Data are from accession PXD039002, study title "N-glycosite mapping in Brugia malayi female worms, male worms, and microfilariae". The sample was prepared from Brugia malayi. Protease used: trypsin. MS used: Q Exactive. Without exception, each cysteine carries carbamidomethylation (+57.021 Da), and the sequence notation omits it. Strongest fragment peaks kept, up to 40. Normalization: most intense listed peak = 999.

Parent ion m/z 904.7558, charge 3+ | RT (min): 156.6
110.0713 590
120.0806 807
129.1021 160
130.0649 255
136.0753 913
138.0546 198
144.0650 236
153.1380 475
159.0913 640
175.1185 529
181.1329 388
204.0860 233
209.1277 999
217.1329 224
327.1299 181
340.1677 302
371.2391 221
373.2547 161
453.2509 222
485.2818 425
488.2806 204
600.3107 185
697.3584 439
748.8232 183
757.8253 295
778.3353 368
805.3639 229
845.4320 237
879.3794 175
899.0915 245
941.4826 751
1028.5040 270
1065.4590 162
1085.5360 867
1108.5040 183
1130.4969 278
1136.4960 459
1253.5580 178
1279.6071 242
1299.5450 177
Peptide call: TREFEDTWAYNTIGSPFPDNPVR 90%
Modifications: none
Error: -5.9 ppm
Matched intensity: 61%
Taxon: Brugia malayi
Measured neutral mass: 2711.246 Da
Order taken from the database: T1-D6, N11-T12, P16-F17, P21-V22
Fragment assignments: immonium Y (136.0753), y10 (1085.5360), immonium F (120.0806), y8 (941.4826), immonium W (159.0913), y1 (175.1185), b9 (1136.4960), y6 (697.3584), y4 (485.2818), b6 (778.3353), b12^2 (757.8253), y9 (1028.5040), precursor-17^3 (899.0915), b13-18^2 (805.3639), y3 (371.2391), y5 (600.3107), b12-18^2 (748.8232), a9 (1108.5040), int(PDN) (327.1299), b10 (1299.5450), b7 (879.3794), b8 (1065.4590)